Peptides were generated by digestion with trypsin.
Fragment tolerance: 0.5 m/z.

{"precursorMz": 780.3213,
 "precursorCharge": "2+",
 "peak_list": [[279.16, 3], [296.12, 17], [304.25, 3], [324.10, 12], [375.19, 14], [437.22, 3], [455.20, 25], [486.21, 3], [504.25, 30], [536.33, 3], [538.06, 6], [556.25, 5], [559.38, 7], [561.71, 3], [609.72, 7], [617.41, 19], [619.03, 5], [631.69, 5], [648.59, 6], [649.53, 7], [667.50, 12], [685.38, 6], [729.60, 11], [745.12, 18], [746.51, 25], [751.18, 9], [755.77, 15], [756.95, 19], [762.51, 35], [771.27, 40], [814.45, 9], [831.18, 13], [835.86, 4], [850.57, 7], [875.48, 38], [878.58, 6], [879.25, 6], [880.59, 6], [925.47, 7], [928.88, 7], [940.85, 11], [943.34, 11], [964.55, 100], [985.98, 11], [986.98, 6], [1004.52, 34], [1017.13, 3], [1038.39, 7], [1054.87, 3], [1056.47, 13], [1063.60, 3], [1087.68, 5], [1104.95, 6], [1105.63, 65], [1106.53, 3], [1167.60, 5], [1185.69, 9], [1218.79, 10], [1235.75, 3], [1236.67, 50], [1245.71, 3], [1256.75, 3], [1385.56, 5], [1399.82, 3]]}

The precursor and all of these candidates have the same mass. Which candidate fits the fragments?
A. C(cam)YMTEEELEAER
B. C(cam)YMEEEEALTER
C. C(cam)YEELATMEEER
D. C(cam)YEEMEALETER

Answer: A, C(cam)YMTEEELEAER.

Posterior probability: 0.99
Identified fragments: 296.12 = a2; 304.25 = y2; 324.10 = b2; 375.19 = y3; 437.22 = b3-H2O; 455.20 = b3; 486.21 = y4-H2O; 504.25 = y4; 556.25 = b4; 617.41 = y5; 619.03 = y10^2; 685.38 = b5; 746.51 = y6; 771.27 = prec-H2O^2; 814.45 = b6; 875.48 = y7; 925.47 = b7-H2O; 943.34 = b7; 1004.52 = y8; 1038.39 = b8-H2O; 1056.47 = b8; 1087.68 = y9-H2O; 1105.63 = y9; 1106.53 = y9 isotope; 1167.60 = b9-H2O; 1185.69 = b9; 1236.67 = y10; 1385.56 = b11